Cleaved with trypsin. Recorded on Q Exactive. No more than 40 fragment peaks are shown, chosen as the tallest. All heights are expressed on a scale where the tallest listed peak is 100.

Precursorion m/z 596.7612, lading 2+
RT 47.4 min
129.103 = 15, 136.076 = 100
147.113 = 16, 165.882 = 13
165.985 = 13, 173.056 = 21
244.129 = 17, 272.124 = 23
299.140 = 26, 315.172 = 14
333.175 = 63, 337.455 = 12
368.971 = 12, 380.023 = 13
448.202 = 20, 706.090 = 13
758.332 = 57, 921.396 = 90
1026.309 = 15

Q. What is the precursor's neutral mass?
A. 1191.508 Da, calculated as (m/z − 1.00728) × 2.

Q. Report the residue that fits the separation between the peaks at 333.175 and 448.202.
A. The gap amounts to 115.027; the matching residue is aspartate (D) at residue mass 115.027.

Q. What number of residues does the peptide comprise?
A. Peptide length = 10 residues.

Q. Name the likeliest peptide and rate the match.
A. DGVYYFDGEK
Assignment confidence: almost certain

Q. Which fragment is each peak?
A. 136.076: imm. Y; 921.396: y7; 333.175: y3; 758.332: y6; 272.124: b3; 173.056: b2; 448.202: y4; 244.129: a3; 147.113: y1; 129.103: y1-H2O

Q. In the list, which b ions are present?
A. b2 and b3.

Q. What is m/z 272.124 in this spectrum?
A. m/z 272.124 corresponds to b3, i.e. the first 3 residues (DGV), charge 1+.

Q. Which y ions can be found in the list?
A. y1, y3, y4, y6 and y7.

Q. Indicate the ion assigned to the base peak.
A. m/z 136.076 corresponds to imm. Y, i.e. the immonium ion of tyrosine.